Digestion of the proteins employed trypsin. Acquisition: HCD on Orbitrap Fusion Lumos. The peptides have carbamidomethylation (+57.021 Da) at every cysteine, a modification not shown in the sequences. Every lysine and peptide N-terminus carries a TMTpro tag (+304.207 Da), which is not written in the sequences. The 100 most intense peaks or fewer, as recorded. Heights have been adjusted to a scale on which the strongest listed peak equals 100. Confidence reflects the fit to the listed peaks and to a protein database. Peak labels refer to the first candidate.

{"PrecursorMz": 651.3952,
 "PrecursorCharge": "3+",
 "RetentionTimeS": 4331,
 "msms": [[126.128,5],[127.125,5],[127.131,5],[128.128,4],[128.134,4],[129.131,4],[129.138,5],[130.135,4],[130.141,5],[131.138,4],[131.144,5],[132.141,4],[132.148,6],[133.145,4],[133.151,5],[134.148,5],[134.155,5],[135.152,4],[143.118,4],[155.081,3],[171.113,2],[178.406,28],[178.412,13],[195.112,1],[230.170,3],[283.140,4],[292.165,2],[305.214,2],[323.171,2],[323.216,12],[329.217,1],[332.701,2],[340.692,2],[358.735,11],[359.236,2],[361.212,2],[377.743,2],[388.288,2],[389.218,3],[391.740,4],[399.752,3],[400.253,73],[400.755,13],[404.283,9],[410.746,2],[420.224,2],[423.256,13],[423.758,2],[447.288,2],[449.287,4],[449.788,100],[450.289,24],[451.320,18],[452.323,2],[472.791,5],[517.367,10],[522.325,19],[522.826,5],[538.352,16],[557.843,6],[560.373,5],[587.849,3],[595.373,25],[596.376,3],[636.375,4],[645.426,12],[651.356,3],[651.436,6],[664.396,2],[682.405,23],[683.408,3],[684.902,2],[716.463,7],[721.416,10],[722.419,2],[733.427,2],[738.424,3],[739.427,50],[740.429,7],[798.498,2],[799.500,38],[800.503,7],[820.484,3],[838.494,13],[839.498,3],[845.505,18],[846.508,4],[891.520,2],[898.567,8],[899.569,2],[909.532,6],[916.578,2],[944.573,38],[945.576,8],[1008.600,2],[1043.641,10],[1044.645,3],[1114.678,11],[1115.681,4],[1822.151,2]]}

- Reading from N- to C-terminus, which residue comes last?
  Lysine (K).

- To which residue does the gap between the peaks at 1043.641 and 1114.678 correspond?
  The peaks are 71.037 apart, matching alanine (A) with residue mass 71.037.

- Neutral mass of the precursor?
  M = (m/z − 1.00728) × 3 = 1951.164 Da.

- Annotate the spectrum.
  739.43 y5
944.57 b6
595.37 y3
682.41 y4
451.32 y1
845.51 b5
538.35 y2
838.49 y6
645.43 b3
1114.68 b8
517.37 b2
721.42 y5-H2O
1043.64 b7
404.28 b1
945.58 b6 iso1
740.43 y5 iso1
716.46 b4
909.53 y7
132.15 tag reporter
129.14 tag reporter
133.15 tag reporter
131.14 tag reporter
127.13 tag reporter
127.13 tag reporter
134.15 tag reporter
126.13 tag reporter
130.14 tag reporter
134.16 tag reporter
130.14 tag reporter
133.15 tag reporter
846.51 b5 iso1
128.13 tag reporter
128.13 tag reporter
135.15 tag reporter
131.14 tag reporter
1115.68 b8 iso1
129.13 tag reporter
132.14 tag reporter
143.12 internal VA-CO
820.48 y6-H2O
1044.65 b7 iso1
683.41 y4 iso1
596.38 y3 iso1
839.50 y6 iso1
171.11 internal VA
361.21 y5-H2O²⁺
891.52 y7-H2O
916.58 a6
664.40 y4-H2O
332.70 y4-H2O²⁺
305.21 cleaved tag
410.75 y6-H2O²⁺
722.42 y5-H2O iso1
452.32 y1 iso1
1008.60 y8

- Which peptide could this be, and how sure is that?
  VLQAT(fo)VVAVGSGSK (prob. 90%)

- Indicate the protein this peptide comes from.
  10 kDa heat shock protein, mitochondrial (HSPE1, P61604), residues 41 to 54.